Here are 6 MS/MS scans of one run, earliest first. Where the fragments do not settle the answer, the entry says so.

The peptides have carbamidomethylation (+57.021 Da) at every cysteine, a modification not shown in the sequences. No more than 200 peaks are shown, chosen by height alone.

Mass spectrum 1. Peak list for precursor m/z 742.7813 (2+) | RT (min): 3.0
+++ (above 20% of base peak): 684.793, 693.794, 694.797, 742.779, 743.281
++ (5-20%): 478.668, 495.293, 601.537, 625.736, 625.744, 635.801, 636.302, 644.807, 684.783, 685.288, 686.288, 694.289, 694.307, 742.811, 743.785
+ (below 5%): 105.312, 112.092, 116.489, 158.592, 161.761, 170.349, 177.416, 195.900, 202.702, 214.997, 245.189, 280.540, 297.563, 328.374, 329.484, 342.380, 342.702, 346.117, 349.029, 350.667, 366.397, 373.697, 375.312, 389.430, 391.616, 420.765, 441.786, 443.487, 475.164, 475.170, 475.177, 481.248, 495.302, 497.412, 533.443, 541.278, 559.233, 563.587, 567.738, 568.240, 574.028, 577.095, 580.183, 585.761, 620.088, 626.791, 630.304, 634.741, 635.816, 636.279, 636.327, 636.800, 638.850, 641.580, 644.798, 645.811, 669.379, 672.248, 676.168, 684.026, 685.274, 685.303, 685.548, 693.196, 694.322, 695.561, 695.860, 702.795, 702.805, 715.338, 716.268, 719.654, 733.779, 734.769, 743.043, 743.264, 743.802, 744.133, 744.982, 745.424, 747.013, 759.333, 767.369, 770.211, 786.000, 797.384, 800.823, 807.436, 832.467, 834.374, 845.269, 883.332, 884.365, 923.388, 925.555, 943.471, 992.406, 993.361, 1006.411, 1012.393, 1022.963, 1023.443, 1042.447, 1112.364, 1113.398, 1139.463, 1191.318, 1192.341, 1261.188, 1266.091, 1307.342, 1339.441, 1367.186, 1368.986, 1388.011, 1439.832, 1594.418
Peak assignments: 346.117 -> b(3), 475.170 -> b(4), 541.278 -> y(4), 585.761 -> y(10)-H3PO4^2, 625.736 -> y(10)-H2O^2, 634.741 -> y(10)^2, 672.248 -> b(6)-H3PO4, 693.794 -> precursor-H3PO4^2, 715.338 -> y(6), 733.779 -> precursor-H2O^2, 742.779 -> precursor^2, 770.211 -> b(6), 993.361 -> y(8)-NH3, 1112.364 -> b(10)-H3PO4, 1192.341 -> b(10)-H2O
Peptide call: SEEEQS[Phospho]SSS[Phospho]VKK, low, 60%; else SEEEQS[Phospho]SS[Phospho]SVKK, very low, 10%; else SEEEQS[Phospho]S[Phospho]SSVKK, very low, 10%
The doubt is over which residue is modified.
Species: Homo sapiens

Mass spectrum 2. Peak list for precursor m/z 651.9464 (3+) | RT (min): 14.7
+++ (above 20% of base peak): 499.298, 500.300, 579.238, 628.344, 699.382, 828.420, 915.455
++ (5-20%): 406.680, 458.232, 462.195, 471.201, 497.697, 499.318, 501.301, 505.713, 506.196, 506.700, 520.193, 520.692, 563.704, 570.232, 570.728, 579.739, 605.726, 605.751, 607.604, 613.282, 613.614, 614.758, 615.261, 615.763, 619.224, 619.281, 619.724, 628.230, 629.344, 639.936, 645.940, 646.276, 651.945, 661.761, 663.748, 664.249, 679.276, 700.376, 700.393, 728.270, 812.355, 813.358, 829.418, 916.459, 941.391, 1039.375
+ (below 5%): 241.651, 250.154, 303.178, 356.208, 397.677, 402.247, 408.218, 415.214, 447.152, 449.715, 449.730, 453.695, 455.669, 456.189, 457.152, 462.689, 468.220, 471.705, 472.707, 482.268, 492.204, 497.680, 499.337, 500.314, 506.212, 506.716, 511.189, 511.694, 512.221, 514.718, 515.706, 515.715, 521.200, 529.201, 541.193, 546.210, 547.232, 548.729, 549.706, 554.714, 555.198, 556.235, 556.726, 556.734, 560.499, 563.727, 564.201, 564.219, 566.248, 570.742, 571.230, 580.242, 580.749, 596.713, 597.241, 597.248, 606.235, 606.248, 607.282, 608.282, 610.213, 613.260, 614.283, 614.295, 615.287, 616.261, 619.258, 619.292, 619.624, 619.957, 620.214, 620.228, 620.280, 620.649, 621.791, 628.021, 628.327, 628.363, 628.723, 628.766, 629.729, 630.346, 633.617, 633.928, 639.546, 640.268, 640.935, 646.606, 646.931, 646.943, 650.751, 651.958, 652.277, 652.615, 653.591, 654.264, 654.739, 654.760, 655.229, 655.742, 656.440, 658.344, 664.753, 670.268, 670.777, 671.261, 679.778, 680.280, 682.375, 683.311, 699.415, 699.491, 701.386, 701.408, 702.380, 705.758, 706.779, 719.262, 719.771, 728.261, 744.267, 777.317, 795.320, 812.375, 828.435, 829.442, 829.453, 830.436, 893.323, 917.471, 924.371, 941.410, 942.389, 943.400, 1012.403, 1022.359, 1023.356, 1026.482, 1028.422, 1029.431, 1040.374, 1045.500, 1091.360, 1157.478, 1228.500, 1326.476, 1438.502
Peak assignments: 250.154 -> y(4)^2, 303.178 -> y(2), 356.208 -> b(3), 402.247 -> y(3), 406.680 -> b(7)-H3PO4^2, 447.152 -> b(7)-NH3^2, 449.715 -> y(8)-NH3^2, 455.669 -> b(7)^2, 458.232 -> y(8)^2, 468.220 -> b(4)-NH3, 471.201 -> b(8)-H3PO4^2, 471.705 -> b(8)-H3PO4^2 iso1, 482.268 -> y(4)-NH3, 499.298 -> y(4), 500.300 -> y(4) iso1, 501.301 -> y(4) iso2, 511.189 -> b(8)-H2O^2, 514.718 -> b(9)-H3PO4^2, 520.193 -> b(8)^2, 520.692 -> b(8)^2 iso1, 555.198 -> b(9)-NH3^2, 563.704 -> b(9)^2, 564.201 -> b(9)^2 iso1, 579.238 -> b(10)-H3PO4^2, 579.739 -> b(10)-H3PO4^2 iso1, 580.242 -> b(10)-H3PO4^2 iso2, 580.749 -> b(10)-H3PO4^2 iso3, 614.295 -> b(5), 614.758 -> b(11)-H3PO4^2, 615.261 -> b(11)-H3PO4^2 iso1, 615.763 -> b(11)-H3PO4^2 iso2, 616.261 -> b(11)-H3PO4^2 iso3, 619.224 -> b(10)-H2O^2, 619.281 -> precursor-H3PO4^3, 621.791 -> y(11)-H3PO4^2, 628.230 -> b(10)^2, 628.344 -> y(5), 645.940 -> precursor-H2O^3, 646.276 -> precursor-H2O^3 iso1, 646.606 -> precursor-H2O^3 iso2, 646.943 -> precursor-H2O^3 iso3, 651.945 -> precursor^3, 652.277 -> precursor^3 iso1, 652.615 -> precursor^3 iso2, 654.739 -> b(11)-H2O^2, 655.229 -> b(11)-NH3^2, 661.761 -> y(11)-H2O^2, 663.748 -> b(11)^2, 670.777 -> y(11)^2, 679.276 -> b(12)-H3PO4^2, 679.778 -> b(12)-H3PO4^2 iso1, 680.280 -> b(12)-H3PO4^2 iso2, 683.311 -> b(6)-H3PO4, 699.382 -> y(6), 719.262 -> b(12)-H2O^2, 728.270 -> b(12)^2, 812.355 -> b(7)-H3PO4, 813.358 -> b(7)-H3PO4 iso1, 828.420 -> y(7), 829.418 -> y(7) iso1, 915.455 -> y(8), 916.459 -> y(8) iso1, 917.471 -> y(8) iso2, 941.391 -> b(8)-H3PO4, 942.389 -> b(8)-H3PO4 iso1, 943.400 -> b(8)-H3PO4 iso2, 1022.359 -> b(8)-NH3, 1023.356 -> b(8)-NH3 iso1, 1026.482 -> y(9)-H2O, 1028.422 -> b(9)-H3PO4, 1029.431 -> b(9)-H3PO4 iso1, 1039.375 -> b(8), 1040.374 -> b(8) iso1, 1157.478 -> b(10)-H3PO4, 1228.500 -> b(11)-H3PO4, 1326.476 -> b(11), 1438.502 -> b(12)-NH3
Peptide call: QAREES[Phospho]EESEAEPVQR, very high, 99%
Calculated monoisotopic mass: 1952.8113 Da | Mass error: +3.1 ppm | Species: Homo sapiens | Order taken from the database: Q1-R3, S6-E7, Q15-R16

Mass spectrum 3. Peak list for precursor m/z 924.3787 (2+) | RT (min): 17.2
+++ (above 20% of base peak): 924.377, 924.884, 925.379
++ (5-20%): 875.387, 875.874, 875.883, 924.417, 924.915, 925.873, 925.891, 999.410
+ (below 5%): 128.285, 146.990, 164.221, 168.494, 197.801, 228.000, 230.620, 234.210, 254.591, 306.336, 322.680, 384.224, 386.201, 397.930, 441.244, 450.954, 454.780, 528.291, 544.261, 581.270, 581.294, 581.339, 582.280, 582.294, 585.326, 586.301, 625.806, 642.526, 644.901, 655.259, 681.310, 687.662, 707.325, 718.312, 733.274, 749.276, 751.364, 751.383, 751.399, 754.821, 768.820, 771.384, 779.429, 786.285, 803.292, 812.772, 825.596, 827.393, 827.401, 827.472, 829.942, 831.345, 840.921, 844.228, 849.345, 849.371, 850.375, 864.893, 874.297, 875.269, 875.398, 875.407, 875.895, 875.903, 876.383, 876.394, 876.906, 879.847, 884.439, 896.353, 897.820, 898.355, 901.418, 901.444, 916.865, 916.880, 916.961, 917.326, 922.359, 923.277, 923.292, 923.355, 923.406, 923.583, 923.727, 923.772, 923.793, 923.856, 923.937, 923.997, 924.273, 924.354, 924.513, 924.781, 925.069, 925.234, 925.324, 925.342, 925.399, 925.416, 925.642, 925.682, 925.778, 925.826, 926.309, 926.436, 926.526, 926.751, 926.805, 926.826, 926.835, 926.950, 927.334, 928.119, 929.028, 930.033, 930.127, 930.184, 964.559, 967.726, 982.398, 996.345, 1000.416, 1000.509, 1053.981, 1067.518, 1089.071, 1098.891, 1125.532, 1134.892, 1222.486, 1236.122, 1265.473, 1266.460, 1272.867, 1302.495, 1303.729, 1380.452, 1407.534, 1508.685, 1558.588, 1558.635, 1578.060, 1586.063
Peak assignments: 384.224 -> b(5), 441.244 -> b(6), 581.270 -> y(5), 655.259 -> y(13)-H3PO4^2, 707.325 -> y(7)-H3PO4, 751.383 -> b(10)-H3PO4, 754.821 -> y(16)-H3PO4^2, 831.345 -> b(10)-H2O, 849.345 -> b(10), 875.387 -> precursor-H3PO4^2, 901.418 -> y(9)-H3PO4, 924.377 -> precursor^2, 999.410 -> y(9), 1000.416 -> y(9) iso1, 1222.486 -> y(12)-H3PO4, 1407.534 -> y(13), 1558.588 -> b(17)
Peptide call: VAAAAGSGPS[Phospho]PPGS[Phospho]PGHDR, high, 85%
Calculated monoisotopic mass: 1846.7401 Da | Mass error: +1.5 ppm | Species: Homo sapiens | Order taken from the database: V1-A5, S7-S10, P11-S14, P15-H17, D18-R19

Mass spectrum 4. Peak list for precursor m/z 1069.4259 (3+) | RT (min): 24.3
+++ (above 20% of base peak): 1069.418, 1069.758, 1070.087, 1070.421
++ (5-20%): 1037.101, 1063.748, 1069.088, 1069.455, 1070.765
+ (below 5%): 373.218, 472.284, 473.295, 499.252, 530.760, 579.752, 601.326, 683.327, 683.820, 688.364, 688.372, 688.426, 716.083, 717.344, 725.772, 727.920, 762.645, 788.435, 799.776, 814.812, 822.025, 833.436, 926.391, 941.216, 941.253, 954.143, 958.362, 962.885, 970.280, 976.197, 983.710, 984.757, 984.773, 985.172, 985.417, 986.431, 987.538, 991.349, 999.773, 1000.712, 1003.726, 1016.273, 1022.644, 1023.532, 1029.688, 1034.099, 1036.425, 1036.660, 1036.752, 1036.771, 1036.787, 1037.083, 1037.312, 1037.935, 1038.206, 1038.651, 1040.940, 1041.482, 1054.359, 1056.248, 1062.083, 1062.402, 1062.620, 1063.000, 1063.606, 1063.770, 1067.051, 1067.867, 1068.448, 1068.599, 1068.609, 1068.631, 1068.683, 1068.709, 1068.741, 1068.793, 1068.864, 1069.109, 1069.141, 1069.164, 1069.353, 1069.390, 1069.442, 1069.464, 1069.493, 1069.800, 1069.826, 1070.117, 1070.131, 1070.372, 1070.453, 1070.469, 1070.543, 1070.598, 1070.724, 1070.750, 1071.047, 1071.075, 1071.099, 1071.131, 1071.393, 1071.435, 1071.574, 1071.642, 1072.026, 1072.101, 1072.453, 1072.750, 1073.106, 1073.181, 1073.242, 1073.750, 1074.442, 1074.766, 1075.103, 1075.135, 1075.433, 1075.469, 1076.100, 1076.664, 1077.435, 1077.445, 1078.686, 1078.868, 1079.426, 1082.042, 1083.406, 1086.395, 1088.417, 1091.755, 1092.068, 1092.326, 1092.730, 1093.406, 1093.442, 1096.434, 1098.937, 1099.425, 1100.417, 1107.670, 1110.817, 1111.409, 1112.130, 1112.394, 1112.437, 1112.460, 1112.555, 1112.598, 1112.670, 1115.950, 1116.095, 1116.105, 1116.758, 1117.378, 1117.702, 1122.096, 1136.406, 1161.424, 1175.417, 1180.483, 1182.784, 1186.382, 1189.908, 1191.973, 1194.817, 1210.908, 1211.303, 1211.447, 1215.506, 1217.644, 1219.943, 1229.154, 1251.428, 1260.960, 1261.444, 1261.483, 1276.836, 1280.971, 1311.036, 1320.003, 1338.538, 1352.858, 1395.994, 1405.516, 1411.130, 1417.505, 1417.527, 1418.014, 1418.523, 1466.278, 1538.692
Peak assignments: none
Peptide call: unassigned

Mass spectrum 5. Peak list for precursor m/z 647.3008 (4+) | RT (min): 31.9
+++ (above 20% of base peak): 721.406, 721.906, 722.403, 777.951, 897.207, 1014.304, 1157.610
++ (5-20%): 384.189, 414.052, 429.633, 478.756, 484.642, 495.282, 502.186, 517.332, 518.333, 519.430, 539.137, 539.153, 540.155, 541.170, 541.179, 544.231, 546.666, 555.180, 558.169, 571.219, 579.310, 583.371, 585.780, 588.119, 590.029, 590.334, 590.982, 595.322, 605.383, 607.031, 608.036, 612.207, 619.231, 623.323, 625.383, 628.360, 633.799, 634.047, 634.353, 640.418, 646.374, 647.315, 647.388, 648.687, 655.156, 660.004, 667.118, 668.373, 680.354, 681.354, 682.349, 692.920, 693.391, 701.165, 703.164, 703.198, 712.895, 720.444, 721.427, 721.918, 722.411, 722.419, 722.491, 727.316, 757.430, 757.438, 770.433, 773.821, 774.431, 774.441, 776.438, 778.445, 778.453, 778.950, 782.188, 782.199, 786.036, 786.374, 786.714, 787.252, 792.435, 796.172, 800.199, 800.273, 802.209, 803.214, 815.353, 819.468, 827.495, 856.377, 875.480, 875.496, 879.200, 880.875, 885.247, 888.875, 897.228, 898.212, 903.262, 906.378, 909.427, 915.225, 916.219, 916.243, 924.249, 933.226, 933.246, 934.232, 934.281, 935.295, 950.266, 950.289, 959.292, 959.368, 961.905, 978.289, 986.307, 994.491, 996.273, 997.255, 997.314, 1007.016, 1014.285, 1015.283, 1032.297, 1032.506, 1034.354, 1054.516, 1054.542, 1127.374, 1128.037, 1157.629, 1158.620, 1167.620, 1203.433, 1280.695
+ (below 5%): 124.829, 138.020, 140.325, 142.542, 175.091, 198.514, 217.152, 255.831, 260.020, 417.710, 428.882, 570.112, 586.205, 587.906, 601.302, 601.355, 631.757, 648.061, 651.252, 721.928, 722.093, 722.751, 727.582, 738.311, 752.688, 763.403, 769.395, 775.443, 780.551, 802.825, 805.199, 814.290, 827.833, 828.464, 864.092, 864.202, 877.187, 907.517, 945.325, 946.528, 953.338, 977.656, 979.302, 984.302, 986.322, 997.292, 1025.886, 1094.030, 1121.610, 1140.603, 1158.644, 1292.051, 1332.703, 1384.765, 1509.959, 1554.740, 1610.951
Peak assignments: 384.189 -> internal PNAT, 517.332 -> y(4), 571.219 -> internal Y[Phospho]DVL, 579.310 -> y(10)^2, 588.119 -> internal TY[Phospho]Y[Phospho], 590.334 -> y(16)^3, 628.360 -> y(5)-H2O, 634.353 -> y(11)-H2O^2, 701.165 -> internal Y[Phospho]Y[Phospho]DV, 712.895 -> y(13)-NH3^2, 721.406 -> y(13)^2, 721.906 -> y(13)^2 iso1, 774.431 -> y(6), 777.951 -> y(14)^2, 778.453 -> y(14)^2 iso1, 778.950 -> y(14)^2 iso2, 786.036 -> y(19)^3, 786.374 -> y(19)^3 iso1, 786.714 -> y(19)^3 iso2, 800.199 -> b(5)-H2O, 827.495 -> y(15)^2, 875.496 -> y(7), 915.225 -> b(6)-H2O, 933.226 -> b(6), 934.232 -> b(6) iso1, 946.528 -> y(8), 961.905 -> b(16)-H2O^2, 1014.285 -> b(7)-H2O, 1032.297 -> b(7), 1127.374 -> b(8)-H2O, 1128.037 -> y(18)^2, 1140.603 -> y(10)-NH3, 1157.610 -> y(10), 1158.620 -> y(10) iso1, 1384.765 -> y(12)
Peptide call: ETTY[Phospho]Y[Phospho]DVLGVKPNATQEELKK, high, 95%
Calculated monoisotopic mass: 2585.1703 Da | Mass error: +1.5 ppm | Species: Homo sapiens | Order taken from the database: E1-T2, V10-K11, P12-N13, Q16-E17, E18-K21

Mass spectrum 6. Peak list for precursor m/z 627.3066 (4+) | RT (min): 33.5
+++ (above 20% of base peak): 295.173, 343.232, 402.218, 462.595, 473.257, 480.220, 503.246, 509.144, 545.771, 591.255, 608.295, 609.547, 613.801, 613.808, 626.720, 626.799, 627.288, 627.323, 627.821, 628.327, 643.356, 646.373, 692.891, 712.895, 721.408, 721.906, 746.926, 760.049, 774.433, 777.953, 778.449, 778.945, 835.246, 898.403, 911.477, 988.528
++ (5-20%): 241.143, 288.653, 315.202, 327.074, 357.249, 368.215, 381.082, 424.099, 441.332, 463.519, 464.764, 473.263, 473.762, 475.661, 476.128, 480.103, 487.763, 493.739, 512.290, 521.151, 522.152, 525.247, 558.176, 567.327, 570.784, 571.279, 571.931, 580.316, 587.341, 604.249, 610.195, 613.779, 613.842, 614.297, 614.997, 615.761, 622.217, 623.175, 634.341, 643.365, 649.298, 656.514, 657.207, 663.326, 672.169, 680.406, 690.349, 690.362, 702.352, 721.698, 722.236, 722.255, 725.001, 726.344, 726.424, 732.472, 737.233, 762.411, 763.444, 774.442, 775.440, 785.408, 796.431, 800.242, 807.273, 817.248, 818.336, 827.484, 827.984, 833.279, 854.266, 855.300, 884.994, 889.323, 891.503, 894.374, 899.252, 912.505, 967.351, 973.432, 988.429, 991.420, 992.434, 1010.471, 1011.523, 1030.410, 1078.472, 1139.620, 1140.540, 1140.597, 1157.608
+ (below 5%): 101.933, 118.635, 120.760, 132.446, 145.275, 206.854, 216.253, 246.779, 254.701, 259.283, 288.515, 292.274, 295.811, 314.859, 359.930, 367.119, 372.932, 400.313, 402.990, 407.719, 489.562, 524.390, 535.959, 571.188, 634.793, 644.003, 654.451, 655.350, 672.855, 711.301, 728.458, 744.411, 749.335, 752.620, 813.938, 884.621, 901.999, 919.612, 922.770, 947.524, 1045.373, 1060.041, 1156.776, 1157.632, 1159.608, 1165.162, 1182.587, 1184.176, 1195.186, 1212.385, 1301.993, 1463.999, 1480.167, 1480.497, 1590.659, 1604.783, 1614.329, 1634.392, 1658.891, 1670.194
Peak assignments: 464.764 -> y(8)-H2O^2, 623.175 -> internal TY[Phospho]YD, 634.341 -> y(11)-H2O^2, 643.356 -> y(11)^2, 646.373 -> y(5), 692.891 -> y(12)^2, 712.895 -> y(13)-NH3^2, 721.408 -> y(13)^2, 721.906 -> y(13)^2 iso1, 774.433 -> y(6), 775.440 -> y(6) iso1, 777.953 -> y(14)^2, 778.449 -> y(14)^2 iso1, 778.945 -> y(14)^2 iso2, 827.484 -> y(15)^2, 827.984 -> y(15)^2 iso1, 835.246 -> b(6)-H2O, 884.994 -> y(16)^2, 1139.620 -> y(10)-H2O, 1140.597 -> y(10)-NH3, 1157.608 -> y(10)
Peptide call: ETTY[Phospho]YDVLGVKPNATQEELKK, low, 45%; else ETTYY[Phospho]DVLGVKPNATQEELKK, very low, 35%
The doubt is over which residue is modified.
Species: Homo sapiens

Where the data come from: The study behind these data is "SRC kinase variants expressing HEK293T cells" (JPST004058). Derived from Homo sapiens. Lysate digested with EasyPep Mini kit; phosphopeptides enriched with High-Select TiO2 kit; LC-MS/MS. Enzyme: trypsin.